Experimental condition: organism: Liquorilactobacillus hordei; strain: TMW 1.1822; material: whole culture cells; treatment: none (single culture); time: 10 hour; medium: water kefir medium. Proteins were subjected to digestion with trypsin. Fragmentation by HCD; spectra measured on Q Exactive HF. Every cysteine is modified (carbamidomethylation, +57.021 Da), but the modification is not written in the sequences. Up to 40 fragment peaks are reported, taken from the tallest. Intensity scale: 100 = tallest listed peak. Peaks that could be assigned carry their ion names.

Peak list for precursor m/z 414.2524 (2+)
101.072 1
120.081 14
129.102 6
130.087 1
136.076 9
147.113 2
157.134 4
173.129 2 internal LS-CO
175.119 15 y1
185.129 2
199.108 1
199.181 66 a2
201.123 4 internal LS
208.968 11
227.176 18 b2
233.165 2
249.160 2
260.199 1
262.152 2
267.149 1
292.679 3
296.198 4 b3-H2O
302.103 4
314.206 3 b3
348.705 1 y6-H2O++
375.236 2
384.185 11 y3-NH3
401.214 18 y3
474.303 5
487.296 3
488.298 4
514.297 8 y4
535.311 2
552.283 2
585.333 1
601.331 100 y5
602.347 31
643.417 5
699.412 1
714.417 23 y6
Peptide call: ILSLPER
How sure: 0.99
Other candidates: none in contention
Chemical formula: C37H66N10O11
Precursor error: -1.2 ppm
Matched intensity: 69%
Protein match: UvrABC system protein A (uvrA, A0A3Q8C8Y0)
Location: 141-147
Order not shown by the fragments: P5-E6